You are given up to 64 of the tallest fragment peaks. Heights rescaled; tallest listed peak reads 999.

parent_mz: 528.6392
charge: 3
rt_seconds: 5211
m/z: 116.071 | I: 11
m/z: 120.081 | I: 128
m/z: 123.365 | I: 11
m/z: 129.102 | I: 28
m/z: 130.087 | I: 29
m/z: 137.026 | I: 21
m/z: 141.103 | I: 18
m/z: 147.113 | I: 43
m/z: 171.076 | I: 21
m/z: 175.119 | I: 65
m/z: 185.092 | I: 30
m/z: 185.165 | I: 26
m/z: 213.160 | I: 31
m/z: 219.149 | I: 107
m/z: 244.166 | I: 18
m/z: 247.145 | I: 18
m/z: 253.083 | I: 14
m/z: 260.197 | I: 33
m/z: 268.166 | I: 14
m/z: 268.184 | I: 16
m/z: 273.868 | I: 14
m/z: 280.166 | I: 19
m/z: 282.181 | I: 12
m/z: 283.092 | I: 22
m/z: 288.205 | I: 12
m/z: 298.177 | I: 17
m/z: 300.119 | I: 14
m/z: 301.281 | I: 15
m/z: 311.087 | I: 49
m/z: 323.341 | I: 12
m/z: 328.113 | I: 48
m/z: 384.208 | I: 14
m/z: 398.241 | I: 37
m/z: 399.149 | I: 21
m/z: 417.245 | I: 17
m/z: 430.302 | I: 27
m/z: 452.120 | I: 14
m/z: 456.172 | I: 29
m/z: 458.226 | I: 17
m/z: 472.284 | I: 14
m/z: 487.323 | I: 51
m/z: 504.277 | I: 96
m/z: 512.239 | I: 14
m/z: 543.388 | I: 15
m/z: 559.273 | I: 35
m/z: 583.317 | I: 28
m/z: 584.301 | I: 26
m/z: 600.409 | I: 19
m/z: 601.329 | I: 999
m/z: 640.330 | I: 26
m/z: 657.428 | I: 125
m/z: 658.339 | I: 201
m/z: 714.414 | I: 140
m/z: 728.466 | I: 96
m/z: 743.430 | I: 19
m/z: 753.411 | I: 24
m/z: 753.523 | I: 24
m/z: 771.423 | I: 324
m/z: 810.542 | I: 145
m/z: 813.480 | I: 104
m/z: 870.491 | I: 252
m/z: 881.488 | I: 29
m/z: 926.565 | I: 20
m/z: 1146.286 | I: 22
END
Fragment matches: y1 +R 175.12 | y3 +IE 417.25 | y4 +S 504.28 | y5 +P 601.33 | y6 +L 714.41 | y7 +V 813.48 | y8 +L 926.57 | b4 458.23 | b5 +T 559.27 | b6 +V 658.34 | b7 +L 771.42 | b8 +V 870.49 | y5-H2O 583.32 | y5-NH3 584.30 | y7-H2O^2+ 398.24 | b6-H2O 640.33 | b7-H2O 753.41 | a7 743.43 | internal PS 185.09 | internal VL-CO 185.17 | internal VL 213.16 | internal LPS-H2O 280.17 | internal LPS 298.18
Proposed peptides:
* KN[+0.9840]VDTVLVLPSIER (probable, 95%)
Calculated monoisotopic mass: 1582.8930 Da; Share of listed intensity explained: 65%; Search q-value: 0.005; Neutral mass: 1582.896 Da; Order not shown by the fragments: K1-D4, I12-E13

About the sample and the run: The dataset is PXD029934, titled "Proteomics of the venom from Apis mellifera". Sample organism: Apis mellifera. Sample details: material: crude venom. The sample was digested using trypsin. Spectra from Q Exactive HF-X.